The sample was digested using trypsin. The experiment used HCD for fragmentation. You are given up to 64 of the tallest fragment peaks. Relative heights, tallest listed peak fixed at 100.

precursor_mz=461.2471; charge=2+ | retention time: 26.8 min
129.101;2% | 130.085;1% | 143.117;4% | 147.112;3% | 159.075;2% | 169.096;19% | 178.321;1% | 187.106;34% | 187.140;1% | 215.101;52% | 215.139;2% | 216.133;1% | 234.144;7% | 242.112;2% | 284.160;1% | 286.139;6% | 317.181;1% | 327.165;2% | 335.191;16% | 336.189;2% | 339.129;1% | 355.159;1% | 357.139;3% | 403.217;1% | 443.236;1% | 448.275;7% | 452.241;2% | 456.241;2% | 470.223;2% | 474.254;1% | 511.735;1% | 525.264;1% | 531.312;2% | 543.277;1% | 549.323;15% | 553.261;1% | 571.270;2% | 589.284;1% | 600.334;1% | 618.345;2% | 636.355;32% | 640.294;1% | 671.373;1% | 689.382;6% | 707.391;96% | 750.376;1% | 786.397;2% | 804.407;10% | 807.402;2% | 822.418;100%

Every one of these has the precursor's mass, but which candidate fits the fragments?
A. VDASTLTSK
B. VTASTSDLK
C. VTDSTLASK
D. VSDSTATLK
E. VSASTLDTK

Option A. Matched fragment ions of the b and y series: 10 for A, 2 for B, 3 for C, 3 for D and 3 for E.

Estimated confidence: very high
Annotated peaks: 147.112 = y1+; 234.144 = y2+; 335.191 = y3+; 448.275 = y4+; 549.323 = y5+; 636.355 = y6+; 707.391 = y7+; 822.418 = y8+; 215.101 = b2+; 286.139 = b3+; 129.101 = y1-H2O+; 130.085 = y1-NH3+; 216.133 = y2-H2O+; 317.181 = y3-H2O+; 531.312 = y5-H2O+; 618.345 = y6-H2O+; 689.382 = y7-H2O+; 804.407 = y8-H2O+; 355.159 = b4-H2O+; 187.106 = a2+; 452.241 = precursor-H2O++; 159.075 = internal AS; 215.139 = internal TL; 403.217 = internal STLT